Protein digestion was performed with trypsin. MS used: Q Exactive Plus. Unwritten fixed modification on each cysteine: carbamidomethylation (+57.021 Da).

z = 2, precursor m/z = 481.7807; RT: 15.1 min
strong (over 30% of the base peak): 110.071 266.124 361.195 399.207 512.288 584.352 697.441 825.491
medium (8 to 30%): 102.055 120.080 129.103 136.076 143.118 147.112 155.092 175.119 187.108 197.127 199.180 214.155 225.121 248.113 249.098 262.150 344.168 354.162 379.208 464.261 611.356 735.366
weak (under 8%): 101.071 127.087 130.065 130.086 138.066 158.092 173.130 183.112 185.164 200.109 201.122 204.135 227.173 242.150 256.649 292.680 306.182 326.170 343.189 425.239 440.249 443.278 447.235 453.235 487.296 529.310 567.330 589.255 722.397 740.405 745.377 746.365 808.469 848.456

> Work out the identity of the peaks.
101.071 = imm Q, 110.071 = imm H, 158.092 = y1-NH3, 175.119 = y1, 214.155 = internal QI-CO, 242.150 = internal QI, 248.113 = b2-H2O, 249.098 = b2-NH3, 266.124 = b2, 292.680 = y6(2+), 361.195 = b3-H2O, 379.208 = b3, 487.296 = y5, 567.330 = y6-NH3, 584.352 = y6, 697.441 = y7, 808.469 = y8-NH3, 825.491 = y8

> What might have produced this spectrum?
HQIPGLAAR (confidence 99%)

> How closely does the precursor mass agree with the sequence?
The deviation from the calculated m/z of 481.7802 is +1.1 ppm.